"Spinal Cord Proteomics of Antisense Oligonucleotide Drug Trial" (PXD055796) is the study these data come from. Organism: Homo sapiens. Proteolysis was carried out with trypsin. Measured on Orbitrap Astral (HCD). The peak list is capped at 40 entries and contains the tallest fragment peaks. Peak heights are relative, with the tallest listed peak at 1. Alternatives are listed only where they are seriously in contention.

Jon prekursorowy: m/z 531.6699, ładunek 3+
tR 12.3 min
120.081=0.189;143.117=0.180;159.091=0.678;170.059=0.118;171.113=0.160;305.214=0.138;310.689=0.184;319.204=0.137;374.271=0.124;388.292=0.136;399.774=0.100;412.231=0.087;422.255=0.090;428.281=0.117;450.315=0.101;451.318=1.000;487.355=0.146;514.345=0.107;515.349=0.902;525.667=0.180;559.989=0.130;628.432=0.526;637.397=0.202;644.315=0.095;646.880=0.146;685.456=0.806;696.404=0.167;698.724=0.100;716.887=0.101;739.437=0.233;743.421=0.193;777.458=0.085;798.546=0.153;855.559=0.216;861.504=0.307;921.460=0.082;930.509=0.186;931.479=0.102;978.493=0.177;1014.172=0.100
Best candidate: (tmtpro)-PLIGLGTWK(tmtpro)
Estimated confidence: 0.50
Next best: (tmtpro)-PILGLGTWK(tmtpro) (prob. 0.50)
Interpreted peaks (best match): y1 at 451.318; y2 at 637.397; y2^2 at 319.204; b2 at 515.349; b3 at 628.432; b4 at 685.456; b5 at 798.546; b6 at 855.559; y2-NH3^2 at 310.689; y4-H2O at 777.458; a1 at 374.271; a2 at 487.355; prec-H2O^3 at 525.667; internal-IG-CO at 143.117; internal-IG at 171.113; imm W at 159.091; tag ion at 305.214